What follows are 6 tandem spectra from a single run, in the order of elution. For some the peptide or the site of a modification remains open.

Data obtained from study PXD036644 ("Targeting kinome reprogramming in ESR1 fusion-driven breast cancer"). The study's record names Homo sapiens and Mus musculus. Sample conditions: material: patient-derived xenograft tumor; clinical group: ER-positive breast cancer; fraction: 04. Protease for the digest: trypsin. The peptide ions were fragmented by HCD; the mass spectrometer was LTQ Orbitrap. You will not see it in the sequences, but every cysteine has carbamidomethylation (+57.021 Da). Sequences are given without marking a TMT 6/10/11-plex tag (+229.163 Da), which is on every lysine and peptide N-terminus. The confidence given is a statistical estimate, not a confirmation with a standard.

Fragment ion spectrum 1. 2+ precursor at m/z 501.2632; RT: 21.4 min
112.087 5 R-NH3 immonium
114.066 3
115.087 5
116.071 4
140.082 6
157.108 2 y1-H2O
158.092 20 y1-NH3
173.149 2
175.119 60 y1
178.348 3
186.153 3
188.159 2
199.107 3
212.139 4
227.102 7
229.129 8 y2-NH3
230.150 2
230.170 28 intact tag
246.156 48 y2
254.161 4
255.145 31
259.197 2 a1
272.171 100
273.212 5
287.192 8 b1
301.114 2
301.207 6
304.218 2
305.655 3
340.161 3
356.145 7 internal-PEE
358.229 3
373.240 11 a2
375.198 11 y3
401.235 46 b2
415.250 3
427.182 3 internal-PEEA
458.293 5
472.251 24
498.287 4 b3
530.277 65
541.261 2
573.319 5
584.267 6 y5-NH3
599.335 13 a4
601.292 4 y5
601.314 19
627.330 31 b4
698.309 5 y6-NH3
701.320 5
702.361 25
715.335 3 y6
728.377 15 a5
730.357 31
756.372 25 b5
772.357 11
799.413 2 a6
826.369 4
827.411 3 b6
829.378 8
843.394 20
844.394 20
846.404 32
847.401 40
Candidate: GNPEEAR
Reliability: firm, 99%
Matched intensity: 41%
Organism: Homo sapiens
Residues the ladder does not order: none

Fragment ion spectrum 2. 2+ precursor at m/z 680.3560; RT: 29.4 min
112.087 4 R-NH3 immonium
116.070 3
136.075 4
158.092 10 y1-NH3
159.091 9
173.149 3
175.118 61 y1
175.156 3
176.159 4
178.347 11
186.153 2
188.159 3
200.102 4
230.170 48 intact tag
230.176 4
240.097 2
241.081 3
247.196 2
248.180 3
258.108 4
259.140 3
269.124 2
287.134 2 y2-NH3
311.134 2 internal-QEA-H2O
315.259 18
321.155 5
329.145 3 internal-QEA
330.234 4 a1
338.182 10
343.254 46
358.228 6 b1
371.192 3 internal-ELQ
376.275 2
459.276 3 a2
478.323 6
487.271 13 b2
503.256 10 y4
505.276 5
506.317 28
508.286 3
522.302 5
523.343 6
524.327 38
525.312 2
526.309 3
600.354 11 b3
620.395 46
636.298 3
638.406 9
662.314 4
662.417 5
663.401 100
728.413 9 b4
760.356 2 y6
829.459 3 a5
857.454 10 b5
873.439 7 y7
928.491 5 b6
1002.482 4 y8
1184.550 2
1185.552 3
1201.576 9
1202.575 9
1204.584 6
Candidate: QELQEAQER
Reliability: firm, 99%
Matched intensity: 33%
Organism: Mus musculus
Residues the ladder does not order: Q7-E8

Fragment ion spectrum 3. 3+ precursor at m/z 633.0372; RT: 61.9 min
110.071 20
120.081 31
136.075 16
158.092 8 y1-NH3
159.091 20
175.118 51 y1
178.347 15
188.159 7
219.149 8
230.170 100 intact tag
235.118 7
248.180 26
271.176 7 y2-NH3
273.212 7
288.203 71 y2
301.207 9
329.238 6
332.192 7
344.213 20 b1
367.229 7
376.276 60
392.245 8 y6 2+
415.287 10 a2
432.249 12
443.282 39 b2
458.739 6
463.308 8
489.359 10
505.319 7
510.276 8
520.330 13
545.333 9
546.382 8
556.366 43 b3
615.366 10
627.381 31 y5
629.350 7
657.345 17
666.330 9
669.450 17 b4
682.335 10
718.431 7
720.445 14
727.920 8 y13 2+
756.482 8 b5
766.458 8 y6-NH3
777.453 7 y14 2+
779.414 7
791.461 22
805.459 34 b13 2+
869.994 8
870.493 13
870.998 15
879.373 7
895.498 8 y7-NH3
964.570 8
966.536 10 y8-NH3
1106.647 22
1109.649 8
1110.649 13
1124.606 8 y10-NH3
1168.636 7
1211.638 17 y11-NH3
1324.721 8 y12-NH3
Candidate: NVIISSAAERPLEIR
Reliability: tentative, 50%
Also possible: NVILSSAAERPLEIR - tentative, 50%
The sequence fits with Ile and with Leu.

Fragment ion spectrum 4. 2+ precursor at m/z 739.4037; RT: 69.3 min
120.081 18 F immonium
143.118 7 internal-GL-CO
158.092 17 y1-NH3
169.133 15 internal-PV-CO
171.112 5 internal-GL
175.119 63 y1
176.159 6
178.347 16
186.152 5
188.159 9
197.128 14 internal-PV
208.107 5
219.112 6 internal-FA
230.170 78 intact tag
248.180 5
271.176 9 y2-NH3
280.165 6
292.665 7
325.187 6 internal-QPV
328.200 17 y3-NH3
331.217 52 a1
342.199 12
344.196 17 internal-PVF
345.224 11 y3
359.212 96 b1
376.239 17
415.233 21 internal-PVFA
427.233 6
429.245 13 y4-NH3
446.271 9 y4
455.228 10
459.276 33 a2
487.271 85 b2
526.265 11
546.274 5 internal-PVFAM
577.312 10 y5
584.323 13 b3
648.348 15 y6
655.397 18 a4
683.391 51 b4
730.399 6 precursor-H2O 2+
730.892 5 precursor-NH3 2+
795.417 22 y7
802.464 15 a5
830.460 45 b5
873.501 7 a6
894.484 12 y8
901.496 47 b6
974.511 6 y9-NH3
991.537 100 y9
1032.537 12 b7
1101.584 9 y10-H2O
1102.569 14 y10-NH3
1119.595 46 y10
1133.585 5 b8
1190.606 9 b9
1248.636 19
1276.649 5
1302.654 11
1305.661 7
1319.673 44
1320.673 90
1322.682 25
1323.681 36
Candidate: EQPVFAMTGLR
Reliability: firm, 99%
Matched intensity: 75%
Organism: Homo sapiens
Residues the ladder does not order: none

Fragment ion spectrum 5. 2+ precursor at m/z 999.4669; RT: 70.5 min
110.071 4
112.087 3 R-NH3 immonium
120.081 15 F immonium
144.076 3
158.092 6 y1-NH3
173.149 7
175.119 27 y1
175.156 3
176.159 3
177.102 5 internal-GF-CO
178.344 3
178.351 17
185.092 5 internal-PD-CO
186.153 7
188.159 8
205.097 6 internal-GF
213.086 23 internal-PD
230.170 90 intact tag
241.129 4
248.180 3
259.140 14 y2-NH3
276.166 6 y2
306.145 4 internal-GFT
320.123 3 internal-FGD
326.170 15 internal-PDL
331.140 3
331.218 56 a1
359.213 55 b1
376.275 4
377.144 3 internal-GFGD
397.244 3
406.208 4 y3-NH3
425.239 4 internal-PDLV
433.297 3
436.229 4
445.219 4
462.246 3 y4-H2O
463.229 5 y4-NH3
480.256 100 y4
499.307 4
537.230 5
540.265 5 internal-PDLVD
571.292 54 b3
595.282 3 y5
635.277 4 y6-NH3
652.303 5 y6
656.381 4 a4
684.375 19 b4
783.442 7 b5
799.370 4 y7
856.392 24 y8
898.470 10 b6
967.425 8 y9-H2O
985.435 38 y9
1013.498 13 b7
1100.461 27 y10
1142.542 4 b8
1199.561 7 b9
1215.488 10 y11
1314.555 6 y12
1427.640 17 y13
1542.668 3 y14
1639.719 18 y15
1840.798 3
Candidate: EPDLVDDEGFGDGFTR
Reliability: firm, 99%
Matched intensity: 89%
Organism: Homo sapiens
Residues the ladder does not order: G13-F14

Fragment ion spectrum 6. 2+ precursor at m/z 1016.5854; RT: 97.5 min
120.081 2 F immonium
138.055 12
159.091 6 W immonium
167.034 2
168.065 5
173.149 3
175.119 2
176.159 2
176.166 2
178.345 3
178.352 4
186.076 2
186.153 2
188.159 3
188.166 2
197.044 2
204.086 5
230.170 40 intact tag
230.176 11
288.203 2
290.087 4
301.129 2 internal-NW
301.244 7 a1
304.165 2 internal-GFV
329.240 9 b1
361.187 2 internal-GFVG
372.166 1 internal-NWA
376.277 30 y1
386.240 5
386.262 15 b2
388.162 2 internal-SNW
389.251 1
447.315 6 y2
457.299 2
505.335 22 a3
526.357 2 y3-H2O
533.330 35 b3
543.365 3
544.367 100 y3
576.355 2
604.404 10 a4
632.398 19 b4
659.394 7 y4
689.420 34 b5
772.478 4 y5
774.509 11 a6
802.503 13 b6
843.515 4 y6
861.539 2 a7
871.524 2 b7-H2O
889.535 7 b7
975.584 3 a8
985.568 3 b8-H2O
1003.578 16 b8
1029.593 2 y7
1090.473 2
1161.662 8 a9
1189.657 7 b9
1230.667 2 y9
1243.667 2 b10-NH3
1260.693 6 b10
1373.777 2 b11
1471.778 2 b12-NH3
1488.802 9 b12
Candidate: VGFVGISNWALDPAK
Reliability: firm, 99%
Matched intensity: 85%
Residues the ladder does not order: none